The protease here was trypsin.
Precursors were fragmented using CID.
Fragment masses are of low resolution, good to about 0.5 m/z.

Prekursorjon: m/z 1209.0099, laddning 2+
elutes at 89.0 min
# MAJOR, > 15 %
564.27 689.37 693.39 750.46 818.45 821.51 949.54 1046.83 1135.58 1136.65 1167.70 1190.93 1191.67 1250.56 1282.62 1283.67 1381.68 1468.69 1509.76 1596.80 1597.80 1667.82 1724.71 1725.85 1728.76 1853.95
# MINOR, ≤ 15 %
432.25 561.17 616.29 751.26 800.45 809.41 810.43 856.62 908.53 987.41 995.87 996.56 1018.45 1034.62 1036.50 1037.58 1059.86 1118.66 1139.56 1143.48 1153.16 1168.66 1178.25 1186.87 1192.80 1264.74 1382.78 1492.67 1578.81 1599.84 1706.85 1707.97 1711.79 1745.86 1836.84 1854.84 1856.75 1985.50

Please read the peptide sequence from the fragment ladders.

Taking the precursor at m/z 1209.0099 with its charge of 2+, we get a neutral mass of 2416.005 Da.

We read the y series from the C-terminus, starting from water plus a proton (19.018):
y? 432.25: +413.23 = an open gap
y? 689.37: +257.12 = possibly A + W, or C(+57.02) + P, or E + K/Q, or R + T (order not shown)
y? 818.45: +129.08 = E
y? 949.54: +131.09 = M
y? 1135.58: +186.04 = W
y? 1250.56: +114.98 = D
y? 1381.68: +131.12 = M
y? 1509.76: +128.08 = K/Q
y? 1596.80: +87.04 = S
y? 1667.82: +71.02 = A
y? 1724.71: +56.89 = G
y? 1853.95: +129.24 = E
Last y ion to whole peptide (MH+): 563.06 = an open gap

b fragments, read from the N-terminus, starting with one proton (1.007):
b? 564.27: +563.26 = an open gap
b? 693.39: +129.12 = E
b? 750.46: +57.07 = G
b? 821.51: +71.05 = A
b? 908.53: +87.02 = S
b? 1036.50: +127.97 = K/Q
b? 1167.70: +131.20 = M
b? 1282.62: +114.92 = D
b? 1468.69: +186.07 = W
b? 1599.84: +131.15 = M
b? 1728.76: +128.92 = E
b? 1856.75: +127.99 = K/Q

Joining the ladders at b 1856.75 and y 432.25: 129.02 = E

The steps fix <563.26>EGAS(K/Q)MDWME(K/Q)E<413.23>, where a mass stands for residues that they leave open.

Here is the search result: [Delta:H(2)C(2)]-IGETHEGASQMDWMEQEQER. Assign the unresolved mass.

[Delta:H(2)C(2)]-IGETH weighs 563.270, for the gap of 563.26.
QER weighs 413.202, for the gap of 413.23.
Whole peptide: calculated 2416.006 Da, measured 2416.005.

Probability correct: 0.85
Peak assignments: 432.25 = y3, 564.27 = b5, 689.37 = y5, 693.39 = b6, 750.46 = b7, 751.26 = b7 iso1, 800.45 = y6-H2O or b14^2, 818.45 = y6, 821.51 = b8, 908.53 = b9, 949.54 = y7, 995.87 = y16^2, 1036.50 = b10, 1037.58 = b10 iso1, 1046.83 = y17^2, 1135.58 = y8, 1136.65 = y8 iso1, 1167.70 = b11, 1168.66 = b11 iso1, 1250.56 = y9, 1282.62 = b12, 1283.67 = b12 iso1, 1381.68 = y10, 1382.78 = y10 iso1, 1468.69 = b13, 1492.67 = y11-NH3, 1509.76 = y11, 1578.81 = y12-H2O, 1596.80 = y12, 1597.80 = y12 iso1, 1599.84 = b14, 1667.82 = y13, 1706.85 = y14-H2O, 1711.79 = b15-NH3, 1724.71 = y14, 1725.85 = y14 iso1, 1728.76 = b15, 1836.84 = y15-NH3, 1853.95 = y15, 1854.84 = y15 iso1, 1856.75 = b16